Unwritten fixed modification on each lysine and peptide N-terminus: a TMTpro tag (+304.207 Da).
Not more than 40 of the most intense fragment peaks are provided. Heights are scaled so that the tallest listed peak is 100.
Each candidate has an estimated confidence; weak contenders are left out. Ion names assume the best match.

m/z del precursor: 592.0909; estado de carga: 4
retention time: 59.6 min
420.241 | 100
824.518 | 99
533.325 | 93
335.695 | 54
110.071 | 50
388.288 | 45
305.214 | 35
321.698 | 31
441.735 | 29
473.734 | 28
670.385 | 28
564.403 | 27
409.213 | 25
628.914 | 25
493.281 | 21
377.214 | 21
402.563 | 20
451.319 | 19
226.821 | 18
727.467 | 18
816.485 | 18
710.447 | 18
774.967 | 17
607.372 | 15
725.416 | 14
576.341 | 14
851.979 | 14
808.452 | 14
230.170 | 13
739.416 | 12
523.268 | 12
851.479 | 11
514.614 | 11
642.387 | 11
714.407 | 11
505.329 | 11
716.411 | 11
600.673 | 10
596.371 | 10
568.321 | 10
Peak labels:
m/z 420.241: b1
m/z 824.518: y4
m/z 533.325: b2
m/z 335.695: b3++
m/z 110.071: imm H
m/z 305.214: tag ion
m/z 473.734: b5++
m/z 670.385: b3
m/z 564.403: y2
m/z 409.213: b4++
m/z 628.914: y5++
m/z 727.467: y3
m/z 710.447: y6++
m/z 774.967: y7++
m/z 725.416: internal EYK
m/z 514.614: b7+++
m/z 642.387: a3
m/z 505.329: a2
m/z 596.371: internal YK
Candidates:
* DLHM[+15.9949]EYKPYKI (0.99)
Modified residues: oxidation on M4
Bonds covered: 9 of 10
Source protein: Alanine dehydrogenase (alaDH, Q6MKC3)
Position in protein: 358-368
Protein's organism: Bdellovibrio bacteriovorus

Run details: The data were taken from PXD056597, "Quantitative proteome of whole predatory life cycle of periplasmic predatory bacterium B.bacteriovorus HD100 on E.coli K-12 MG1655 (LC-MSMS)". The sample is from Bdellovibrio bacteriovorus HD100. The sample: strain: HD100 and K-12 MG1655; material: cell pellet; genotype: wild type; medium: Ca/HEPES buffer. The peptides come from proteins digested with trypsin. Instrument | Orbitrap Fusion Lumos.